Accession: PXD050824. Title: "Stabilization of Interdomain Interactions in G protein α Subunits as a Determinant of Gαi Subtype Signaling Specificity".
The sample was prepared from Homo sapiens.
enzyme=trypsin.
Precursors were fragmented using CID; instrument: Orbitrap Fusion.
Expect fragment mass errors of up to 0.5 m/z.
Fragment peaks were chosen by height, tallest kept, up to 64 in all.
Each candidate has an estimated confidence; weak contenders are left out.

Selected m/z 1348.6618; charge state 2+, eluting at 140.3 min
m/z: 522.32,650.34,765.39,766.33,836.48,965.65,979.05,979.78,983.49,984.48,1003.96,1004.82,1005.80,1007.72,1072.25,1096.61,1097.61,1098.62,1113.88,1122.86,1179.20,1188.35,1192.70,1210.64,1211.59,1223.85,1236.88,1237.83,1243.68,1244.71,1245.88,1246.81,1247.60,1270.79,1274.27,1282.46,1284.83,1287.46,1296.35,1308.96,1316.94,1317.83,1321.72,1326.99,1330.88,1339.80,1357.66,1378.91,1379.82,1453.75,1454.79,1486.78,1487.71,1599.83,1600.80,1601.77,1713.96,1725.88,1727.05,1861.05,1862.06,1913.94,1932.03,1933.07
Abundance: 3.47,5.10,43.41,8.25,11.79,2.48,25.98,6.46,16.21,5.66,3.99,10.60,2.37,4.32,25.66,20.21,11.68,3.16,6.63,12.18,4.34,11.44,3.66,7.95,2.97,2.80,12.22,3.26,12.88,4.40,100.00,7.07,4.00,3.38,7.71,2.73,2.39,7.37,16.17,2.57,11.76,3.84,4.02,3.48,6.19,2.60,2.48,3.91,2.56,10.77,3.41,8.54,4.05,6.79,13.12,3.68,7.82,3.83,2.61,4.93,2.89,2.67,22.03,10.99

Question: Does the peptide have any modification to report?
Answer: Reportable modification: yes; a TMT 6/10/11-plex tag on the N-terminus and a TMT 6/10/11-plex tag on K12.

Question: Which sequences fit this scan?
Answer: (+229.16)-EYQDAFLFNELK(+229.16)GETMDTS
Confidence: 0.99

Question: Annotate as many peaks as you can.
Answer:
522.32,b2
650.34,b3
765.39,b4
766.33,b4 13C
836.48,b5
965.65,b6-H2O
979.05,b12^2+
983.49,b6
984.48,b6 13C
1072.25,b14^2+
1096.61,b7
1097.61,y8
1098.62,y8 13C
1122.86,b15^2+
1188.35,b16^2+
1192.70,y9-H2O
1210.64,y9
1211.59,y9 13C
1236.88,b17-H2O^2+
1243.68,b8
1244.71,b8 13C
1245.88,b17^2+
1296.35,b18^2+
1321.72,y10-H2O
1357.66,b9
1453.75,y11
1454.79,y11 13C
1486.78,b10
1487.71,b10 13C
1599.83,b11
1600.80,y12
1601.77,y12 13C
1713.96,y13
1861.05,y14
1862.06,y14 13C
1913.94,y15-H2O
1932.03,y15
1933.07,y15 13C

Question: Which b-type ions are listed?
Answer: b2, b3, b4, b5, b6, b7, b8, b9, b10, b11, b12, b14, b15, b16, b17 and b18.

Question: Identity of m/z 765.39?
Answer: m/z 765.39 is due to b4, that is, the first 4 residues (EYQD), charge 1+.

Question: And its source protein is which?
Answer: RuvB-like 2 (RUVBL2, Q9Y230), residues 445 to 463.

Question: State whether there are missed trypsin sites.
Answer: The sequence shows 1: after K12.